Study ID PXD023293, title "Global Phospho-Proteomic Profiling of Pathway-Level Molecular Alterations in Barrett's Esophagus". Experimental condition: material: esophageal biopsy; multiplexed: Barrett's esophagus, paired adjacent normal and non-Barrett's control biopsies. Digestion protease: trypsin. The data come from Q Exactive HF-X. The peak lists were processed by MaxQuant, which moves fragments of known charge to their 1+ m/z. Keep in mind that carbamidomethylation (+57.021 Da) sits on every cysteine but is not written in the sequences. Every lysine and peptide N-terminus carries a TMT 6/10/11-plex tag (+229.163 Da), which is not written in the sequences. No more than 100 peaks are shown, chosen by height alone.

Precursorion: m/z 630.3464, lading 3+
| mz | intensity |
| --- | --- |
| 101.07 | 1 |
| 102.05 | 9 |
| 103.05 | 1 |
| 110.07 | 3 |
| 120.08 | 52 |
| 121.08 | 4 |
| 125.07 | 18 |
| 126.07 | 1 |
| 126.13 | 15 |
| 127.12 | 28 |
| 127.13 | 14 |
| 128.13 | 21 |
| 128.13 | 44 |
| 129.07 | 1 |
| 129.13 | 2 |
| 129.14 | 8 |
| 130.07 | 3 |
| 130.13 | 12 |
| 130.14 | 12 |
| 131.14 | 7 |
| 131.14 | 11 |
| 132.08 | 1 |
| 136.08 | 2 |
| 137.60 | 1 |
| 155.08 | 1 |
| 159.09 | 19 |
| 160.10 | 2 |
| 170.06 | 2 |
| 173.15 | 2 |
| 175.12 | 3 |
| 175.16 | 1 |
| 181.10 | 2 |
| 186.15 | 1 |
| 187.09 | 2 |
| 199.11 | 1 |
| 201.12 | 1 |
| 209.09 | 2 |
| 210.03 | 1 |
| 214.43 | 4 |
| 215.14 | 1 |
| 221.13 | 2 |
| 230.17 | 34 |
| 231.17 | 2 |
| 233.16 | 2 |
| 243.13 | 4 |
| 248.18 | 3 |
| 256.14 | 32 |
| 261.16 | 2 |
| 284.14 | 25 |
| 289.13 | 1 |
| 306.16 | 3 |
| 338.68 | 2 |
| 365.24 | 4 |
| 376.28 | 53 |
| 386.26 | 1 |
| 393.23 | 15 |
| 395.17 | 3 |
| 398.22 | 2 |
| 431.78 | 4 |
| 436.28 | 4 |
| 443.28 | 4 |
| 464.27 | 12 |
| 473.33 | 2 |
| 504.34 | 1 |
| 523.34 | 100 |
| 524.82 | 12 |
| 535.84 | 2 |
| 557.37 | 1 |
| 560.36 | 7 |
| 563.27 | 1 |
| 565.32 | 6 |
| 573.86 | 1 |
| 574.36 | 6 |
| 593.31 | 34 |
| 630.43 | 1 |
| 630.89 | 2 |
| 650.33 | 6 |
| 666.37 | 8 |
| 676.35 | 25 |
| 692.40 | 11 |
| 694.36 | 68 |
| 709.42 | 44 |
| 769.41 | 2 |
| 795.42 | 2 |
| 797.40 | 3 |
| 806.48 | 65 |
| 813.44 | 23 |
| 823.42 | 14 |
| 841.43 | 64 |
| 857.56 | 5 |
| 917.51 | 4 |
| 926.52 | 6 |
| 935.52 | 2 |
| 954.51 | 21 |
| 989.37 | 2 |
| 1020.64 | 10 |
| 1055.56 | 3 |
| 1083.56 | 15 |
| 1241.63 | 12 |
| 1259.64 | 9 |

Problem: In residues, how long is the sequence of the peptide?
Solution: 11 residues in total.

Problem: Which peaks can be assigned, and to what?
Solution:
376.28 y1 +K
523.34 y2 +F
709.42 y3 +W
806.48 y4 +P
935.52 y5 +E
393.23 b1 +Y
464.27 b2 +A
593.31 b3 +E
694.36 b4 +T
841.43 b5 +F
954.51 b6 +L
1083.56 b7 +E
692.40 y3-NH3
917.51 y5-H2O
676.35 b4-H2O
823.42 b5-H2O
365.24 a1
436.28 a2
565.32 a3
666.37 a4
813.44 a5
926.52 a6
1055.56 a7
215.14 internal-LE-CO
233.16 internal-FL-CO
243.13 internal-LE
256.14 internal-PW-CO
261.16 internal-FL
284.14 internal-PW
102.05 immonium E
120.08 immonium F
136.08 immonium Y
159.09 immonium W
230.17 tag ion
126.13 reporter ion
127.12 reporter ion
127.13 reporter ion
128.13 reporter ion
128.13 reporter ion
129.13 reporter ion
129.14 reporter ion
130.13 reporter ion
130.14 reporter ion
131.14 reporter ion
131.14 reporter ion
121.08 immonium F isotope
160.10 immonium W isotope
231.17 tag ion isotope

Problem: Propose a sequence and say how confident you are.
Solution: {"YAETFLEPWFK": "very high"}